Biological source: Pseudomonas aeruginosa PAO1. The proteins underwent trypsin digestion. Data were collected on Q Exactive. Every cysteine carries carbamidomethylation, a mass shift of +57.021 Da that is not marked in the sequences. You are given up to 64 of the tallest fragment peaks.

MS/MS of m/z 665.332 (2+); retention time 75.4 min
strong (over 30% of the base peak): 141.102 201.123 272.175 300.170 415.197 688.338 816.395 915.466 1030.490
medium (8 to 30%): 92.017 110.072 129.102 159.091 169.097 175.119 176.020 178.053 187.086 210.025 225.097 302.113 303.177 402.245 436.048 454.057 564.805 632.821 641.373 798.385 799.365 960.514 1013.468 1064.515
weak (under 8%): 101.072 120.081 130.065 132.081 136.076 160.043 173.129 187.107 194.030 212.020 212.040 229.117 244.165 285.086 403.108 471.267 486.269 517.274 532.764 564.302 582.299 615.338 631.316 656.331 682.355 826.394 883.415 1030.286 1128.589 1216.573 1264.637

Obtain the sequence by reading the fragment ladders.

Precursor m/z = 665.332, charge = 2+, neutral mass = 1328.649 Da.

We read the y series from the C-terminus, starting from water plus a proton (19.018):
y1 175.119: +156.101 = R
y2 303.177: +128.058 = Q
y3 402.245: +99.068 = V
y4 517.274: +115.029 = D
y5 631.316: +114.042 = N
y6 688.338: +57.022 = G
y7 816.395: +128.057 = Q
y8 915.466: +99.071 = V
y9 1030.490: +115.024 = D
y10 1216.573: +186.083 = W
Beyond the last y ion, up to the whole peptide (MH+): 113.08 = L/I

The b series is read from the N-terminus and starts from a proton (1.007):
b2 300.170: +299.163 = a mass that would fit L/I + W
b3 415.197: +115.027 = D

matched_peptide = LWDVQGNDVQR; calculated_mass = 1328.647 Da. The ladders do not distinguish L from I.

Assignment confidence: 99%
Fragment annotation:
101.072	imm. Q
159.091	imm. W
175.119	y1+
272.175	a2+
300.170	b2+
302.113	int. WD
303.177	y2+
402.245	y3+
415.197	b3+
517.274	y4+
631.316	y5+
656.331	precursor-H2O++
688.338	y6+
798.385	y7-H2O+
799.365	y7-NH3+
816.395	y7+
915.466	y8+
1013.468	y9-NH3+
1030.490	y9+
1216.573	y10+